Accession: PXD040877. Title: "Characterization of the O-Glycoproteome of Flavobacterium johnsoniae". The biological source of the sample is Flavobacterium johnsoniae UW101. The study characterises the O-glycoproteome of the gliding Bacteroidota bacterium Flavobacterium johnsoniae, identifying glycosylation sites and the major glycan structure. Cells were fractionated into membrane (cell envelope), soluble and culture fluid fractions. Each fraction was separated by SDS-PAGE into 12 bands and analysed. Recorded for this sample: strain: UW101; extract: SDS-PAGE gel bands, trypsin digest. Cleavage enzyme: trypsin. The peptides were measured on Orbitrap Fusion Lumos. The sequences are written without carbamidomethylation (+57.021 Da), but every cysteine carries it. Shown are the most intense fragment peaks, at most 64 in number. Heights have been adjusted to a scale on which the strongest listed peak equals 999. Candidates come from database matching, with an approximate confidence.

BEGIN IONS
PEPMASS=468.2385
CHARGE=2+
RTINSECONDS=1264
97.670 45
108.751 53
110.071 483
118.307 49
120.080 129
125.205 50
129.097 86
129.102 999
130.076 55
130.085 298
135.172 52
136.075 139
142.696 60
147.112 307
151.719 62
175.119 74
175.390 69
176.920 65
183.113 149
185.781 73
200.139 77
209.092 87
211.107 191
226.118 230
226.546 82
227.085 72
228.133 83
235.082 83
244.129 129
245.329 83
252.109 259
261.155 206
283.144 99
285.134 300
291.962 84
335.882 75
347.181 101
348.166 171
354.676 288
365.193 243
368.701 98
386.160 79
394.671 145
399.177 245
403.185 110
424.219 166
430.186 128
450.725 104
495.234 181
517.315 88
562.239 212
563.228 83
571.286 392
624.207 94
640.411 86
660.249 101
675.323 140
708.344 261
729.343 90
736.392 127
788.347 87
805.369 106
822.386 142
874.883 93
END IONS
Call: INHFYNK (prob. 99%)
PTMs: none
Monoisotopic mass: 934.4661 Da
Intensity explained: 65%
Cleavages seen: 6 of 6
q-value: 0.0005
Species: Flavobacterium johnsoniae
Precursor neutral mass: 934.462 Da
Ion assignments: imm. H 110.071; imm. F 120.080; y1-H2O 129.102; y1-NH3 130.085; imm. Y 136.075; y1 147.112; a2 200.139; b2-NH3 211.107; b2 228.133; y2-NH3 244.129; int NH 252.109; y2 261.155; int HF 285.134; b3-H2O 347.181; b3-NH3 348.166; y5^2 354.676; b3 365.193; int NHF 399.177; y6-NH3^2 403.185; y3 424.219; b4-NH3 495.234; int NHFY 562.239; y4 571.286; b5 675.323; y5 708.344; y6 822.386